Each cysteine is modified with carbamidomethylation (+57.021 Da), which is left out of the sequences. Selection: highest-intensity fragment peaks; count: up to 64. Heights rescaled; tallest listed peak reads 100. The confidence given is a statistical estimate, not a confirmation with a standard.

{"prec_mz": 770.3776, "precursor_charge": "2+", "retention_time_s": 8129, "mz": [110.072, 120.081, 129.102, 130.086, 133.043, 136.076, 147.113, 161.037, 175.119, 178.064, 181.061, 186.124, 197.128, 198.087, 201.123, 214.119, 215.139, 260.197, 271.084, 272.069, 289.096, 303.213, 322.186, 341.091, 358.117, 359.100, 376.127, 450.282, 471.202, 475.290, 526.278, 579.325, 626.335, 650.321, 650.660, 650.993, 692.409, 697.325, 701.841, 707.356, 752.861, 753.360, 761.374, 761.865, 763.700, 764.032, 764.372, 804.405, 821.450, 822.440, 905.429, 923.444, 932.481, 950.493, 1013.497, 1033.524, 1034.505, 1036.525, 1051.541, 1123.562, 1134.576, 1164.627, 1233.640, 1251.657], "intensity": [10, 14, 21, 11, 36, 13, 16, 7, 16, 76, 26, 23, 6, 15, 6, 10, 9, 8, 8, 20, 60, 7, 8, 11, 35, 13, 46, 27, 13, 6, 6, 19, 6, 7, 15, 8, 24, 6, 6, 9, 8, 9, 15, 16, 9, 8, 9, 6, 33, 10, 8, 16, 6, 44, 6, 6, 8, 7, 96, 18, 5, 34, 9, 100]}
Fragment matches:
imm(F) 120.081
y1-18 129.102
y1-17 130.086
a1 133.043
y1 147.113
internal-LT-18 197.128
internal-SL 201.123
internal-LT 215.139
b2-18 271.084
b2-17 272.069
b2 289.096
y2 303.213
b3-18 358.117
b3-17 359.100
b3 376.127
y3 450.282
b4-18 471.202
y8^2+ 526.278
y4 579.325
y10^2+ 626.335
y5 692.409
b11^2+ 697.325
precursor-18^2+ 761.374
precursor-17^2+ 761.865
y6 821.450
y7-18 932.481
y7 950.493
y8-18 1033.524
y8-17 1034.505
y8 1051.541
y9 1164.627
y10-18 1233.640
y10 1251.657
Interpretation: CQSLTEELEFRK, probability 99%
PTMs: only the fixed ones; Mass error: +0.5 ppm; Intensity explained: 66%; Neutral mass: 1538.741 Da

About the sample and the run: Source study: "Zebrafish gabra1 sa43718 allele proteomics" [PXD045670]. The sample was obtained from Danio rerio. Sample conditions: material: whole brain homogenate. Enzyme: trypsin. These spectra were measured on Q Exactive.